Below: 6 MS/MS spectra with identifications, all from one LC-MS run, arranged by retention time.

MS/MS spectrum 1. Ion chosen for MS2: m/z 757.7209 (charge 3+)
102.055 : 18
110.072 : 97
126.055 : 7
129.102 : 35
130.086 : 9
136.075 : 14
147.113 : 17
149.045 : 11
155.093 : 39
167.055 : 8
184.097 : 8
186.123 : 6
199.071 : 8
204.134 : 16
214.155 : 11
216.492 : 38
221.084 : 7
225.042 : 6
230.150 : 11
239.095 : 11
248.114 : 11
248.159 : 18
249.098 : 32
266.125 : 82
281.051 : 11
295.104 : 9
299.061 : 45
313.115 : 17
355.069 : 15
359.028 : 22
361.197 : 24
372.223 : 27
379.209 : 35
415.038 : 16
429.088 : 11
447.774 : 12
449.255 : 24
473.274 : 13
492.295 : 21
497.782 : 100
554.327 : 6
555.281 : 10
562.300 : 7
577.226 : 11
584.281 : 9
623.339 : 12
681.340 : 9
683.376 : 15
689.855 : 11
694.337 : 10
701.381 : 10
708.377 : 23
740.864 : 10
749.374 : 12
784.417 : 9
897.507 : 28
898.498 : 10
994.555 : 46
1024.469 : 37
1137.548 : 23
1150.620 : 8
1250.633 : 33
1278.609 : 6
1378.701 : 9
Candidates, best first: {"ESNYTKPGGTLEPPVK[+100.0160]TPAGK": "probable"}
Peak annotations:
102.055 : 18 [a1]
110.072 : 97 [n/a]
126.055 : 7 [n/a]
129.102 : 35 [y1-H2O]
130.086 : 9 [y1-NH3]
136.075 : 14 [immonium Y]
147.113 : 17 [y1]
149.045 : 11 [n/a]
155.093 : 39 [n/a]
167.055 : 8 [n/a]
184.097 : 8 [n/a]
186.123 : 6 [y2-H2O]
199.071 : 8 [b2-H2O]
204.134 : 16 [y2]
214.155 : 11 [n/a]
216.492 : 38 [n/a]
221.084 : 7 [n/a]
225.042 : 6 [n/a]
230.150 : 11 [n/a]
239.095 : 11 [n/a]
248.114 : 11 [n/a]
248.159 : 18 [n/a]
249.098 : 32 [n/a]
266.125 : 82 [n/a]
281.051 : 11 [n/a]
295.104 : 9 [n/a]
299.061 : 45 [n/a]
313.115 : 17 [b3-H2O]
355.069 : 15 [n/a]
359.028 : 22 [n/a]
361.197 : 24 [n/a]
372.223 : 27 [y4]
379.209 : 35 [n/a]
415.038 : 16 [n/a]
429.088 : 11 [n/a]
447.774 : 12 [n/a]
449.255 : 24 [y8^2+]
473.274 : 13 [y5]
492.295 : 21 [n/a]
497.782 : 100 [y9^2+]
554.327 : 6 [n/a]
555.281 : 10 [internal PGGTLE]
562.300 : 7 [y10^2+]
577.226 : 11 [b5-H2O]
584.281 : 9 [n/a]
623.339 : 12 [internal PPVK[+100.0160]T]
681.340 : 9 [n/a]
683.376 : 15 [y6-H2O]
689.855 : 11 [n/a]
694.337 : 10 [n/a]
701.381 : 10 [y6]
708.377 : 23 [n/a]
740.864 : 10 [n/a]
749.374 : 12 [n/a]
784.417 : 9 [n/a]
897.507 : 28 [y8]
898.498 : 10 [n/a]
994.555 : 46 [y9]
1024.469 : 37 [n/a]
1137.548 : 23 [n/a]
1150.620 : 8 [n/a]
1250.633 : 33 [n/a]
1278.609 : 6 [n/a]
1378.701 : 9 [n/a]

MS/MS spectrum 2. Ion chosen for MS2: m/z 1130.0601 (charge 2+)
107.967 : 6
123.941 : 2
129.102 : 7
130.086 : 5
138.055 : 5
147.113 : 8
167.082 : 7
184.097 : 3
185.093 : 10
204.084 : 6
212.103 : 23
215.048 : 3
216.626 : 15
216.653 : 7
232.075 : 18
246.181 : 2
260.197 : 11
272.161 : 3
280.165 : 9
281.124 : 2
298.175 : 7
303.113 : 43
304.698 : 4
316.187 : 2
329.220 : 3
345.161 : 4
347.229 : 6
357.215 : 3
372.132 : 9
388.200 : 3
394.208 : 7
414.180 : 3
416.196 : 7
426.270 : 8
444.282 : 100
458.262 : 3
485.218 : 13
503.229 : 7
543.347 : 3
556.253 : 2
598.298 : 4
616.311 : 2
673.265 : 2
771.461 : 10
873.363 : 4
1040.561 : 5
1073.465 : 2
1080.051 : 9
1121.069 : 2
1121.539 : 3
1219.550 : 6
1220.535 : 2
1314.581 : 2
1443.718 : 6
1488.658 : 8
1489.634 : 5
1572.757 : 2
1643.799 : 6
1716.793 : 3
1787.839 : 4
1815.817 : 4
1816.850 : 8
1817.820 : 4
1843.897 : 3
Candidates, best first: {"AC[+57.0215]ALSIAESC[+57.0215]RPGDK[+100.0160]VPSIK": "confident"}
Peak annotations:
107.967 : 6 [n/a]
123.941 : 2 [n/a]
129.102 : 7 [y1-H2O]
130.086 : 5 [y1-NH3]
138.055 : 5 [n/a]
147.113 : 8 [y1]
167.082 : 7 [internal PS-H2O]
184.097 : 3 [n/a]
185.093 : 10 [internal PS]
204.084 : 6 [n/a]
212.103 : 23 [n/a]
215.048 : 3 [n/a]
216.626 : 15 [n/a]
216.653 : 7 [n/a]
232.075 : 18 [b2]
246.181 : 2 [n/a]
260.197 : 11 [y2]
272.161 : 3 [internal ALS]
280.165 : 9 [internal PSI-H2O]
281.124 : 2 [n/a]
298.175 : 7 [internal PSI]
303.113 : 43 [b3]
304.698 : 4 [n/a]
316.187 : 2 [n/a]
329.220 : 3 [y3-H2O]
345.161 : 4 [internal C[+57.0215]AL]
347.229 : 6 [y3]
357.215 : 3 [n/a]
372.132 : 9 [n/a]
388.200 : 3 [a4]
394.208 : 7 [n/a]
414.180 : 3 [n/a]
416.196 : 7 [b4]
426.270 : 8 [y4-H2O]
444.282 : 100 [y4]
458.262 : 3 [n/a]
485.218 : 13 [b5-H2O]
503.229 : 7 [b5]
543.347 : 3 [y5]
556.253 : 2 [n/a]
598.298 : 4 [b6-H2O]
616.311 : 2 [b6]
673.265 : 2 [n/a]
771.461 : 10 [y6]
873.363 : 4 [n/a]
1040.561 : 5 [y9]
1073.465 : 2 [n/a]
1080.051 : 9 [n/a]
1121.069 : 2 [n/a]
1121.539 : 3 [precursor-NH3^2+]
1219.550 : 6 [b11]
1220.535 : 2 [n/a]
1314.581 : 2 [n/a]
1443.718 : 6 [y12]
1488.658 : 8 [b14]
1489.634 : 5 [n/a]
1572.757 : 2 [y13]
1643.799 : 6 [y14]
1716.793 : 3 [n/a]
1787.839 : 4 [a16]
1815.817 : 4 [b16]
1816.850 : 8 [n/a]
1817.820 : 4 [n/a]
1843.897 : 3 [n/a]

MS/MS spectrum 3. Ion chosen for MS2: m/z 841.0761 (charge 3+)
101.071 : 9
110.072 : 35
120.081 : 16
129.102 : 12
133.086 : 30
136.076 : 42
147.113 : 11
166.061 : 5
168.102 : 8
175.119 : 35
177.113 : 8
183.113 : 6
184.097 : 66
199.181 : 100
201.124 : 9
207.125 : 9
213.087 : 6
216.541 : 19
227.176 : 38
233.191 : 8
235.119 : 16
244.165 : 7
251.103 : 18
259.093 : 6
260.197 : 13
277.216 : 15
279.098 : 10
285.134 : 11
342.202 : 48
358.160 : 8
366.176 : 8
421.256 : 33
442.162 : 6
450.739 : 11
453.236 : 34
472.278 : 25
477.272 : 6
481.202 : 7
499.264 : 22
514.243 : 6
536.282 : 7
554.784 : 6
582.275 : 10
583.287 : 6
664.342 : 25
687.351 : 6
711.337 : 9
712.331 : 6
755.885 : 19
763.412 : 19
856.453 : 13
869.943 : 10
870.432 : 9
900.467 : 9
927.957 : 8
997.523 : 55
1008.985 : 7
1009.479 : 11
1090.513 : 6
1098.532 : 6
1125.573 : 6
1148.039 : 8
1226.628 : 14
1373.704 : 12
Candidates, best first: {"LLDYYDK[+100.0160]HFTQPHVQDFVR": "confident"}
Peak annotations:
101.071 : 9 [immonium Q]
110.072 : 35 [immonium H]
120.081 : 16 [immonium F]
129.102 : 12 [n/a]
133.086 : 30 [n/a]
136.076 : 42 [immonium Y]
147.113 : 11 [n/a]
166.061 : 5 [n/a]
168.102 : 8 [n/a]
175.119 : 35 [y1]
177.113 : 8 [n/a]
183.113 : 6 [n/a]
184.097 : 66 [n/a]
199.181 : 100 [a2]
201.124 : 9 [n/a]
207.125 : 9 [internal PH-CO]
213.087 : 6 [n/a]
216.541 : 19 [n/a]
227.176 : 38 [b2]
233.191 : 8 [n/a]
235.119 : 16 [internal PH]
244.165 : 7 [n/a]
251.103 : 18 [internal DY-CO]
259.093 : 6 [n/a]
260.197 : 13 [n/a]
277.216 : 15 [n/a]
279.098 : 10 [internal DY]
285.134 : 11 [internal HF]
342.202 : 48 [b3]
358.160 : 8 [n/a]
366.176 : 8 [internal K[+100.0160]H]
421.256 : 33 [y3]
442.162 : 6 [internal DYY]
450.739 : 11 [y7^2+]
453.236 : 34 [n/a]
472.278 : 25 [n/a]
477.272 : 6 [n/a]
481.202 : 7 [internal DK[+100.0160]H]
499.264 : 22 [y8^2+]
514.243 : 6 [internal HFTQ]
536.282 : 7 [y4]
554.784 : 6 [y9-NH3^2+]
582.275 : 10 [n/a]
583.287 : 6 [n/a]
664.342 : 25 [y5]
687.351 : 6 [y11^2+]
711.337 : 9 [n/a]
712.331 : 6 [n/a]
755.885 : 19 [y12^2+]
763.412 : 19 [y6]
856.453 : 13 [n/a]
869.943 : 10 [y13^2+]
870.432 : 9 [n/a]
900.467 : 9 [y7]
927.957 : 8 [n/a]
997.523 : 55 [y8]
1008.985 : 7 [y15^2+]
1009.479 : 11 [y15^2+ iso1]
1090.513 : 6 [y16^2+]
1098.532 : 6 [n/a]
1125.573 : 6 [y9]
1148.039 : 8 [y17^2+]
1226.628 : 14 [y10]
1373.704 : 12 [y11]

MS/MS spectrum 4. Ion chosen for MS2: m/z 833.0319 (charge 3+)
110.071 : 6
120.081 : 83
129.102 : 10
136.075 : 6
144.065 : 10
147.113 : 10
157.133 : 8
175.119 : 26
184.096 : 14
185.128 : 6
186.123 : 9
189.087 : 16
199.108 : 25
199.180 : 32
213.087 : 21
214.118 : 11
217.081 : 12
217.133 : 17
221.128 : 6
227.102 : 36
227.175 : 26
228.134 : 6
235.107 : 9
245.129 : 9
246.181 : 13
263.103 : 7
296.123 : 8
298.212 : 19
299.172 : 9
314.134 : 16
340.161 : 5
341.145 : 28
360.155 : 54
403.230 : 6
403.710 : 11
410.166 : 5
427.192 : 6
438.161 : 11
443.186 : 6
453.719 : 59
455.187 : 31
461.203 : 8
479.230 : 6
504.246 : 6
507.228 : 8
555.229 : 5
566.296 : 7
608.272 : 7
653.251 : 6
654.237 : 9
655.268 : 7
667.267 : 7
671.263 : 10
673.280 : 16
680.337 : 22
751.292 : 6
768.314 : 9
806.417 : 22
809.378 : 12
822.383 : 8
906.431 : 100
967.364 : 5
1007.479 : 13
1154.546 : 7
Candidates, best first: {"DTPENNPDTPFDFTPENYK[+100.0160]R": "confident"}
Peak annotations:
110.071 : 6 [n/a]
120.081 : 83 [immonium F]
129.102 : 10 [n/a]
136.075 : 6 [immonium Y]
144.065 : 10 [n/a]
147.113 : 10 [n/a]
157.133 : 8 [n/a]
175.119 : 26 [y1]
184.096 : 14 [n/a]
185.128 : 6 [n/a]
186.123 : 9 [n/a]
189.087 : 16 [a2]
199.108 : 25 [internal TP]
199.180 : 32 [n/a]
213.087 : 21 [internal PD]
214.118 : 11 [n/a]
217.081 : 12 [b2]
217.133 : 17 [internal PF-CO]
221.128 : 6 [n/a]
227.102 : 36 [internal PE]
227.175 : 26 [n/a]
228.134 : 6 [n/a]
235.107 : 9 [internal FD-CO]
245.129 : 9 [internal PF]
246.181 : 13 [n/a]
263.103 : 7 [internal FD]
296.123 : 8 [b3-H2O]
298.212 : 19 [n/a]
299.172 : 9 [n/a]
314.134 : 16 [b3]
340.161 : 5 [n/a]
341.145 : 28 [internal PEN]
360.155 : 54 [internal PFD]
403.230 : 6 [y2]
403.710 : 11 [n/a]
410.166 : 5 [n/a]
427.192 : 6 [n/a]
438.161 : 11 [n/a]
443.186 : 6 [n/a]
453.719 : 59 [y6^2+]
455.187 : 31 [internal PENN]
461.203 : 8 [internal DTPF]
479.230 : 6 [n/a]
504.246 : 6 [y7^2+]
507.228 : 8 [n/a]
555.229 : 5 [n/a]
566.296 : 7 [y3]
608.272 : 7 [internal PFDFT]
653.251 : 6 [b6-H2O]
654.237 : 9 [b6-NH3]
655.268 : 7 [n/a]
667.267 : 7 [internal PENNPD]
671.263 : 10 [b6]
673.280 : 16 [internal PDTPFD]
680.337 : 22 [y4]
751.292 : 6 [b7-NH3]
768.314 : 9 [b7]
806.417 : 22 [n/a]
809.378 : 12 [y5]
822.383 : 8 [n/a]
906.431 : 100 [y6]
967.364 : 5 [b9-NH3]
1007.479 : 13 [y7]
1154.546 : 7 [y8]

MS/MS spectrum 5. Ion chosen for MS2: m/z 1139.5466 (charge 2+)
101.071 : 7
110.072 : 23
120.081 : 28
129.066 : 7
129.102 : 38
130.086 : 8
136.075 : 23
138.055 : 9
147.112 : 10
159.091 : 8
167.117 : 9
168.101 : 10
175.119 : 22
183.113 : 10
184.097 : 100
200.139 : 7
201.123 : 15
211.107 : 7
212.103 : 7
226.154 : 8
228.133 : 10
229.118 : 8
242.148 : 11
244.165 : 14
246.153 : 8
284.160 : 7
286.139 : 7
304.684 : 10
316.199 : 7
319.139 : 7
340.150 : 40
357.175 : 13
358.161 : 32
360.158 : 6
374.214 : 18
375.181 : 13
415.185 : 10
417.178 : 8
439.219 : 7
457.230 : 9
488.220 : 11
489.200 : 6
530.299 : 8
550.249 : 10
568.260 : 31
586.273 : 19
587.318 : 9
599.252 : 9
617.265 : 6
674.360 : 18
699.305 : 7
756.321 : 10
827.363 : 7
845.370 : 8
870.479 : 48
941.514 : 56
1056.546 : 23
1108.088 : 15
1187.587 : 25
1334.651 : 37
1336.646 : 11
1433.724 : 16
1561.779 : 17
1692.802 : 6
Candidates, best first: {"EVEK[+100.0160]MGAVFMDAPVSGGVGAAR": "confident"}
Peak annotations:
101.071 : 7 [internal GA-CO]
110.072 : 23 [n/a]
120.081 : 28 [immonium F]
129.066 : 7 [internal GA]
129.102 : 38 [n/a]
130.086 : 8 [n/a]
136.075 : 23 [n/a]
138.055 : 9 [n/a]
147.112 : 10 [n/a]
159.091 : 8 [n/a]
167.117 : 9 [n/a]
168.101 : 10 [n/a]
175.119 : 22 [y1]
183.113 : 10 [n/a]
184.097 : 100 [n/a]
200.139 : 7 [n/a]
201.123 : 15 [a2]
211.107 : 7 [b2-H2O]
212.103 : 7 [n/a]
226.154 : 8 [n/a]
228.133 : 10 [internal GAV]
229.118 : 8 [b2]
242.148 : 11 [n/a]
244.165 : 14 [n/a]
246.153 : 8 [y2]
284.160 : 7 [internal PVS]
286.139 : 7 [n/a]
304.684 : 10 [n/a]
316.199 : 7 [n/a]
319.139 : 7 [n/a]
340.150 : 40 [b3-H2O]
357.175 : 13 [n/a]
358.161 : 32 [b3]
360.158 : 6 [internal K[+100.0160]M]
374.214 : 18 [y4]
375.181 : 13 [n/a]
415.185 : 10 [n/a]
417.178 : 8 [internal K[+100.0160]MG]
439.219 : 7 [internal VEK[+100.0160]-H2O]
457.230 : 9 [internal VEK[+100.0160]]
488.220 : 11 [internal K[+100.0160]MGA]
489.200 : 6 [internal EK[+100.0160]M]
530.299 : 8 [y6]
550.249 : 10 [n/a]
568.260 : 31 [b4-H2O]
586.273 : 19 [b4]
587.318 : 9 [y7]
599.252 : 9 [n/a]
617.265 : 6 [n/a]
674.360 : 18 [y8]
699.305 : 7 [b5-H2O]
756.321 : 10 [b6-H2O]
827.363 : 7 [b7-H2O]
845.370 : 8 [b7]
870.479 : 48 [y10]
941.514 : 56 [y11]
1056.546 : 23 [y12]
1108.088 : 15 [n/a]
1187.587 : 25 [y13]
1334.651 : 37 [y14]
1336.646 : 11 [n/a]
1433.724 : 16 [y15]
1561.779 : 17 [y17]
1692.802 : 6 [y18]

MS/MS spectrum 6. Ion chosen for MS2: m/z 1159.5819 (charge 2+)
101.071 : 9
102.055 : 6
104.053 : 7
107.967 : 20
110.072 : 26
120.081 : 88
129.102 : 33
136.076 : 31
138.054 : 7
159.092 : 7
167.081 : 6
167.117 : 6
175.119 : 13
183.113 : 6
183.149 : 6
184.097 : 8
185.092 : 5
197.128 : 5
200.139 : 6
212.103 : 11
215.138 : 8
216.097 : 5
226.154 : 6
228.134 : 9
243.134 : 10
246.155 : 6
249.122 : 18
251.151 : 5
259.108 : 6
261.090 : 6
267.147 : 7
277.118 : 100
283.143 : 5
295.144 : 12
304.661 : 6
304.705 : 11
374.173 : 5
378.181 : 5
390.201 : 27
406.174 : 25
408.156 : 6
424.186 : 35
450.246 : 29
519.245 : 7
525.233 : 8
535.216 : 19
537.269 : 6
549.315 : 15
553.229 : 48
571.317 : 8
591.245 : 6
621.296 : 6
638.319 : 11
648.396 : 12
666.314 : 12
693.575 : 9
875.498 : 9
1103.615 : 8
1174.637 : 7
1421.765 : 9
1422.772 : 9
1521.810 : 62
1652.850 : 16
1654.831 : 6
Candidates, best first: {"EFFEIMPSYAK[+100.0160]NIVVGFAR": "confident"}
Peak annotations:
101.071 : 9 [n/a]
102.055 : 6 [a1]
104.053 : 7 [immonium M]
107.967 : 20 [n/a]
110.072 : 26 [n/a]
120.081 : 88 [immonium F]
129.102 : 33 [n/a]
136.076 : 31 [immonium Y]
138.054 : 7 [n/a]
159.092 : 7 [n/a]
167.081 : 6 [internal PS-H2O]
167.117 : 6 [n/a]
175.119 : 13 [y1]
183.113 : 6 [n/a]
183.149 : 6 [n/a]
184.097 : 8 [n/a]
185.092 : 5 [internal PS]
197.128 : 5 [n/a]
200.139 : 6 [internal NI-CO]
212.103 : 11 [n/a]
215.138 : 8 [internal EI-CO]
216.097 : 5 [n/a]
226.154 : 6 [n/a]
228.134 : 9 [internal NI]
243.134 : 10 [internal EI]
246.155 : 6 [y2]
249.122 : 18 [a2]
251.151 : 5 [n/a]
259.108 : 6 [b2-H2O]
261.090 : 6 [n/a]
267.147 : 7 [internal FF-CO]
277.118 : 100 [b2]
283.143 : 5 [n/a]
295.144 : 12 [internal FF]
304.661 : 6 [n/a]
304.705 : 11 [n/a]
374.173 : 5 [internal EIM]
378.181 : 5 [n/a]
390.201 : 27 [internal FEI]
406.174 : 25 [b3-H2O]
408.156 : 6 [n/a]
424.186 : 35 [b3]
450.246 : 29 [y4]
519.245 : 7 [n/a]
525.233 : 8 [a4]
535.216 : 19 [b4-H2O]
537.269 : 6 [internal FFEI]
549.315 : 15 [y5]
553.229 : 48 [b4]
571.317 : 8 [n/a]
591.245 : 6 [n/a]
621.296 : 6 [n/a]
638.319 : 11 [a5]
648.396 : 12 [n/a]
666.314 : 12 [b5]
693.575 : 9 [n/a]
875.498 : 9 [y8]
1103.615 : 8 [y9]
1174.637 : 7 [n/a]
1421.765 : 9 [n/a]
1422.772 : 9 [n/a]
1521.810 : 62 [y13]
1652.850 : 16 [y14]
1654.831 : 6 [n/a]

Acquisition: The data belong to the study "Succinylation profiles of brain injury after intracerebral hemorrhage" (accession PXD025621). The sample originates from Mus musculus. The study asks how lysine succinylation of brain proteins changes after intracerebral hemorrhage in mice. Hemorrhage was induced by collagenase injection into the left striatum, with saline-injected sham controls. Brain tissue was taken 3 days later for label-free quantitative succinylproteomics, with three biological replicates per group. Conditions of this sample: strain: C57BL/6; material: brain tissue; treatment: sham (saline injection); time: 3 days after surgery; extract: succinyllysine-enriched peptides. Digestion enzyme: trypsin. How were the spectra acquired? On Q Exactive HF, using HCD.